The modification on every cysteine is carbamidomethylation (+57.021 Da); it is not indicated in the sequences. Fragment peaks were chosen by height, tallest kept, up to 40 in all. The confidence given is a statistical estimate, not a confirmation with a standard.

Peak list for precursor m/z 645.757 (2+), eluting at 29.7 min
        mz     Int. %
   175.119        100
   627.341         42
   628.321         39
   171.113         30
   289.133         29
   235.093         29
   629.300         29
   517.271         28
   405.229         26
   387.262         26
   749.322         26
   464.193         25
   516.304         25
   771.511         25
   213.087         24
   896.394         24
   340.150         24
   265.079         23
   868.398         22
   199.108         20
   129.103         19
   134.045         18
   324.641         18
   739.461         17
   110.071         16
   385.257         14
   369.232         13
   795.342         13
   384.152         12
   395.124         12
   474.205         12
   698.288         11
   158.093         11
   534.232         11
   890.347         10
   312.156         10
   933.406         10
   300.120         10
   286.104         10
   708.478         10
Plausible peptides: {"TPDSPHNFCTD": "99%"}
Mods: only the fixed ones | Theoretical neutral mass: 1289.4983 Da | Termini: one end was not made by the enzyme | Residues whose order the peaks leave open: T1-P2, D3-S4, P5-N7
Matched peaks: y1 +D at 134.045; y2 +T at 235.093; y3 +C at 395.124; y7 at 890.347; b2 +TP at 199.108; b7 at 749.322; b8 +F at 896.394; a2 at 171.113; a8 at 868.398; int. PDS at 300.120; int. PDSPH at 534.232; immonium H at 110.071

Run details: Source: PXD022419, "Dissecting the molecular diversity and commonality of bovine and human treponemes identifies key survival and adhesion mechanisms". Recorded for this sample: organism: Treponema phagedenis; material: cell pellet. Digest: trypsin. What were the spectra measured on? Q Exactive.